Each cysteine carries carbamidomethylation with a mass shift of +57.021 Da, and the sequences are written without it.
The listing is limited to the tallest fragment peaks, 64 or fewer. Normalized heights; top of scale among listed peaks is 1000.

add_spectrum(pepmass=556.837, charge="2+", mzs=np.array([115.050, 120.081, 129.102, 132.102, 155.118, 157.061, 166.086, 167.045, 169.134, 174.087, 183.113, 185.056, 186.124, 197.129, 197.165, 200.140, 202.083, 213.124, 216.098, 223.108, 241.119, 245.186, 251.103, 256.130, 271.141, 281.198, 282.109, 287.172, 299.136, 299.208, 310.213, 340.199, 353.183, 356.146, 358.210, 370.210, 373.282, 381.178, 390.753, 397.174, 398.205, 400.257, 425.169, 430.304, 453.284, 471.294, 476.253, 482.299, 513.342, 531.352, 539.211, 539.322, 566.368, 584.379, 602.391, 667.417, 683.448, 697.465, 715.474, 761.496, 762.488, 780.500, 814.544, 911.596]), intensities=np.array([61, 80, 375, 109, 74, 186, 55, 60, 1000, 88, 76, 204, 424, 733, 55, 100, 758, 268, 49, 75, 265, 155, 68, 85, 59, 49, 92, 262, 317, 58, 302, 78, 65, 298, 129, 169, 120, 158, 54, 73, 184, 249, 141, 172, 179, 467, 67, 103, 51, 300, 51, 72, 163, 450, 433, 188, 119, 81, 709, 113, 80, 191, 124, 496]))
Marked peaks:
m/z 132.102: y1
m/z 174.087: a2
m/z 185.056: b2-17
m/z 202.083: b2
m/z 245.186: y2
m/z 271.141: a3
m/z 282.109: b3-17
m/z 287.172: int. TGK
m/z 299.136: b3
m/z 299.208: int. GKL
m/z 310.213: int. PVL
m/z 358.210: int. ATGK
m/z 370.210: a4
m/z 373.282: y3
m/z 381.178: b4-17
m/z 398.205: b4
m/z 400.257: int. TGKL
m/z 430.304: y4
m/z 482.299: int. PVLAT
m/z 513.342: y5-18
m/z 531.352: y5
m/z 539.322: int. PVLATG
m/z 584.379: y6-18
m/z 602.391: y6
m/z 697.465: y7-18
m/z 715.474: y7
m/z 814.544: y8
m/z 911.596: y9
Candidates: {"SNPVLATGKLL": "99%"}
Modifications: none
Molecular formula: C50H89N13O15
Theoretical neutral mass: 1111.6601 Da
Share of listed intensity explained: 50%
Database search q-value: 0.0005
From protein: CUB_2 domain-containing protein (CELE_F54E2.1, Q9TXK1)
Protein's organism: Caenorhabditis elegans

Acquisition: Sample: Caenorhabditis elegans. Recorded for this sample: strain: syp-4::ha(ie29); gfp::cosa-1(meIs8); genotype: HA-tagged SYP-4, GFP-tagged COSA-1; material: meiotic nuclei from germline; time: young adult (48 hours after L1); medium: peptone-enriched nematode growth medium with E. coli OP50; treatment: bait: anti-HA antibody (SYP-4::HA); extract: anti-HA immunoprecipitation, in-gel digestion. Proteolytic enzyme: chymotrypsin.